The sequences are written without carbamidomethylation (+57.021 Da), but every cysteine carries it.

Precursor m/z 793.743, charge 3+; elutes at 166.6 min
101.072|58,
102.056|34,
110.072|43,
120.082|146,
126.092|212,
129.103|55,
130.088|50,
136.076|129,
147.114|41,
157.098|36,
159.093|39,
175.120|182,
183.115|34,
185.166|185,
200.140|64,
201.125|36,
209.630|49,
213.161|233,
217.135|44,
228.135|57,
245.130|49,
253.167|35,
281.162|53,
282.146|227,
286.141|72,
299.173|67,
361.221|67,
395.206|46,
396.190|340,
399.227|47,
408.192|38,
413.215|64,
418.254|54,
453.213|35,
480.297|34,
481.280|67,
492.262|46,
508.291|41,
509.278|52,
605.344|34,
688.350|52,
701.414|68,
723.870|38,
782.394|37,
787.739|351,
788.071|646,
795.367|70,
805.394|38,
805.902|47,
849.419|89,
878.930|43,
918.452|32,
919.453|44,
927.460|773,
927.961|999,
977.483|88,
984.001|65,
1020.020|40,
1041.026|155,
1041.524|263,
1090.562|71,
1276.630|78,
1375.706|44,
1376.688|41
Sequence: [+42.0106]-QKNIPFYISVLEENEDSRR
How sure: 95%
Other contenders: QK[+42.0106]NIPFYISVLEENEDSRR (prob. 5%)
Chemical formula: C104H163N29O35; Theoretical neutral mass: 2378.1866 Da; Backbone bonds with an ion: 9 of 18; Source protein: Glycine N-acyltransferase-like protein 1 (GLYATL1, Q969I3); Protein's organism: Homo sapiens; Measured neutral mass: 2378.207 Da; Stretches of unproven order: Q1-K2, I8-E12, E13-D16, S17-R18
Peak identities for the first candidate: 175.120 [y1], 418.254 [y3], 209.630 [y3(2+)], 453.213 [y7(2+)], 723.870 [y12(2+)], 805.394 [y13(2+)], 878.930 [y14(2+)], 927.460 [y15(2+)], 984.001 [y16(2+)], 1041.026 [y17(2+)], 299.173 [b2], 413.215 [b3], 918.452 [y15-18(2+)], 281.162 [b2-18], 282.146 [b2-17], 395.206 [b3-18], 396.190 [b3-17], 508.291 [b4-18], 509.278 [b4-17], 605.344 [b5-18], 787.739 [precursor-18(3+)], 788.071 [precursor-17(3+)], 183.115 [int IS-18], 185.166 [int VL-28], 200.140 [int NI-28], 201.125 [int IS], 213.161 [int VL], 217.135 [int PF-28], 228.135 [int NI], 245.130 [int PF], 408.192 [int PFY], 101.072 [immonium Q], 102.056 [immonium E], 120.082 [immonium F], 136.076 [immonium Y], 805.902 [y13(2+) 13C], 927.961 [y15(2+) 13C], 1041.524 [y17(2+) 13C]

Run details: The sample derives from Homo sapiens. Sample conditions: method: Q Exactive, LC-MS/MS. The protein sample was treated with trypsin for digestion. Fragmentation type: HCD.